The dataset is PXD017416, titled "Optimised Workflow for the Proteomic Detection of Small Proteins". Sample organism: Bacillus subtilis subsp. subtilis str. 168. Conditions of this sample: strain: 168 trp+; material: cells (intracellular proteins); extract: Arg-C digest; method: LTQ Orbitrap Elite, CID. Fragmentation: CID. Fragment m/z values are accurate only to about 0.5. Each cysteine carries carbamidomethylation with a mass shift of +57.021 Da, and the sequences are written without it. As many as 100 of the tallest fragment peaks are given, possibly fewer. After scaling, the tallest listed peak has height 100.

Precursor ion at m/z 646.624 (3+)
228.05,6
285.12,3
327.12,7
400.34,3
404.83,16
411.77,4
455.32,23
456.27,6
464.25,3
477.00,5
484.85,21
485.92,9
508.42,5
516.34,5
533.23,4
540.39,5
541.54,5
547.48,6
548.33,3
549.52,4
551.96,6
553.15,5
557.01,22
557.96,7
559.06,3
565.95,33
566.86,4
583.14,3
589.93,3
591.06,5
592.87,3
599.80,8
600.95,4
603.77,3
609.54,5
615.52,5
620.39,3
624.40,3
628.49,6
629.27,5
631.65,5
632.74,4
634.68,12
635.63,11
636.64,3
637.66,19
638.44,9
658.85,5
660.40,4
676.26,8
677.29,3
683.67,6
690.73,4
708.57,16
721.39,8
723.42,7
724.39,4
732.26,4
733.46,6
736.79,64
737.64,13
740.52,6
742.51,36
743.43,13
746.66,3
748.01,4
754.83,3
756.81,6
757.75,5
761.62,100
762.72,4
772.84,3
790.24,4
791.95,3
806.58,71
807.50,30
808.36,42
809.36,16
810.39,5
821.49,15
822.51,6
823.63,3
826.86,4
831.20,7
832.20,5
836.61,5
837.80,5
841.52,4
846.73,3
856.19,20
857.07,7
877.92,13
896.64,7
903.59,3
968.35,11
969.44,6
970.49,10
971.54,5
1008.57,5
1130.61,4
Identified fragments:
  464.25 y4
  624.40 y5
  808.36 y7
  404.83 y7^2+
  968.35 y8
  484.85 y8^2+
  742.51 y13^2+
  455.32 b4
  740.52 b7
  841.52 b8
  970.49 b9
  1130.61 b10
  565.95 b10^2+
  557.01 b10-H2O^2+
  456.27 b4 isotope
  809.36 y7 isotope
  969.44 y8 isotope
  971.54 b9 isotope
Candidate: KLNVPGMTECPSCGEMK
Est. probability: 99%
Other possibilities: -
PTMs: only the fixed ones | Elemental formula: C78H132N22O27S4 | Monoisotopic mass: 1936.8515 Da | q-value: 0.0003 | Organism: Bacillus subtilis | Precursor neutral mass: 1936.850 Da | Stretches of unproven order: K1-V4, P5-M7, P11-S12, G14-K17